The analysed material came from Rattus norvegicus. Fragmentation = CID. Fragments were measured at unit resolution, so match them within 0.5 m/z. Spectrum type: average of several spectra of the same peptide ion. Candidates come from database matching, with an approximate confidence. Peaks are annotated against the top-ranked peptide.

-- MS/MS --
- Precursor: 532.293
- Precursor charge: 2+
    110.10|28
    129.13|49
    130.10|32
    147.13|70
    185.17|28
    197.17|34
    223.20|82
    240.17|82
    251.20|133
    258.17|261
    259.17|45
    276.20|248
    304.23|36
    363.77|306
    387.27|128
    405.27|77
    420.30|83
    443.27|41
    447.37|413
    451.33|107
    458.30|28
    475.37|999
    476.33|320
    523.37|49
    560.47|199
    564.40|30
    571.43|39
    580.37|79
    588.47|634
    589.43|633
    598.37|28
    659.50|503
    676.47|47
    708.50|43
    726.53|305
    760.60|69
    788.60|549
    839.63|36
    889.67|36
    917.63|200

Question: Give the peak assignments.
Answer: y1+ 147.13; y2+ 276.20; y3+ 405.27; y4+ 476.33; y5+ 589.43; y6+ 726.53; y6++ 363.77; y7+ 839.63; y7++ 420.30; b4+ 475.37; b5+ 588.47; b6+ 659.50; b7+ 788.60; b8+ 917.63; y1-H2O+ 129.13; y2-H2O+ 258.17; y3-H2O+ 387.27; y6-H2O+ 708.50; a2+ 197.17; a5+ 560.47; a7+ 760.60; a8+ 889.67; p-H2O++ 523.37; Imm-H 110.10

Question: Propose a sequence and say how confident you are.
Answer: Q[Gln->pyro-Glu]LLHLAEEK
Estimated confidence: firm

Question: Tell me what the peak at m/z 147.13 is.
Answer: m/z 147.13 = y1+; the last residue (K), charge 1+.

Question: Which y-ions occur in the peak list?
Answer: y1, y2, y3, y4, y5, y6 and y7.